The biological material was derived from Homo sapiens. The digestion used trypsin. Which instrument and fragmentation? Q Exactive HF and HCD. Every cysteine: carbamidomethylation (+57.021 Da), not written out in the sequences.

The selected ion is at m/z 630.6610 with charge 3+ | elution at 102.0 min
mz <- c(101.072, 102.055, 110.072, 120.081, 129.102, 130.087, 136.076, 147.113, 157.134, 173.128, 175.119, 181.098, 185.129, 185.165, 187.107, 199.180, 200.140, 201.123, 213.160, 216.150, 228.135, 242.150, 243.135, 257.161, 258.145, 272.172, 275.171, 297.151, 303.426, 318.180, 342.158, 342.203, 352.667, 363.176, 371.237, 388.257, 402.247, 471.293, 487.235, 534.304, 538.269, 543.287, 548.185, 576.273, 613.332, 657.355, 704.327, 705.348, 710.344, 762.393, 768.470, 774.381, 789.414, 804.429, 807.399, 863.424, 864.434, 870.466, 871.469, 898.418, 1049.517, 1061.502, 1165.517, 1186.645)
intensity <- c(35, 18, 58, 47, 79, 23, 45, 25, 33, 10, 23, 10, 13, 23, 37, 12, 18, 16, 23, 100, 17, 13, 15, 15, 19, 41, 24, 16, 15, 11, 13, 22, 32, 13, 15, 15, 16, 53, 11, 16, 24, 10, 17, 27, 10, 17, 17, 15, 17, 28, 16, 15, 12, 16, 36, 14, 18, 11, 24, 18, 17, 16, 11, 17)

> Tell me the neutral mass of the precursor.
The value is 1888.961 Da, the product of (m/z − 1.00728) and 3.

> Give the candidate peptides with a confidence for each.
* HGFPHQPTALAFDPVQK: firm

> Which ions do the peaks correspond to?
y1 at 147.113; y2 at 275.171; y4 at 471.293; y7 at 804.429; y11 at 1186.645; b3 at 342.158; b5 at 576.273; b6 at 704.327; b6 2+ at 352.667; b9 2+ at 487.235; b13 2+ at 710.344; y1-H2O at 129.102; y1-NH3 at 130.087; y2-H2O at 257.161; y2-NH3 at 258.145; b16-H2O 2+ at 863.424; int PHQ at 363.176; immonium Q at 101.072; immonium H at 110.072; immonium F at 120.081

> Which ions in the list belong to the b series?
b3, b5, b6, b9 and b13.

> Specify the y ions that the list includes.
y1, y2, y4, y7 and y11.

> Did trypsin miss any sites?
Count: 0.